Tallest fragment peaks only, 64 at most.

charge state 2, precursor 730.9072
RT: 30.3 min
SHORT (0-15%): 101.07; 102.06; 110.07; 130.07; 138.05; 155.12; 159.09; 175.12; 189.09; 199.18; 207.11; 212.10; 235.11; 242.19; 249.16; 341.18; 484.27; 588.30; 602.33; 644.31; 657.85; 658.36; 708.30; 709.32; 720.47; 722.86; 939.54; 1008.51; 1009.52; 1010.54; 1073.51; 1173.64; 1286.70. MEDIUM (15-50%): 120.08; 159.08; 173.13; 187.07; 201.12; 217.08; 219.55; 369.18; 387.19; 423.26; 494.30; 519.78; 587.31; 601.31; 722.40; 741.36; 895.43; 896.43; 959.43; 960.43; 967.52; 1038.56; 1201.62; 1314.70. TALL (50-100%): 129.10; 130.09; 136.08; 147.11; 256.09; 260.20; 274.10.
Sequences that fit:
1. (+26.02)-KGEREDLIAYLK (likely, 80%)
Annotated peaks:
102.06 → immonium E
129.10 → y1-18
130.09 → y1-17
136.08 → immonium Y
147.11 → y1
155.12 → b1
159.08 → internal GE-28
187.07 → internal GE
207.11 → internal AY-28
235.11 → internal AY
242.19 → y2-18
260.20 → y2
341.18 → b3
423.26 → y3
484.27 → b8^2
494.30 → y4
519.78 → b9^2
601.31 → b10^2
657.85 → b11^2
720.47 → y6
722.40 → parent-17^2
741.36 → b6
967.52 → b8
1038.56 → b9
1201.62 → b10
1314.70 → b11

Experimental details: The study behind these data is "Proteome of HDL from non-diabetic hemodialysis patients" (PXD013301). The sample derives from Homo sapiens. Recorded for this sample: material: HDL from plasma; clinical group: hemodialysis, non-diabetic. Digestion: trypsin. MS/MS acquired on Q Exactive.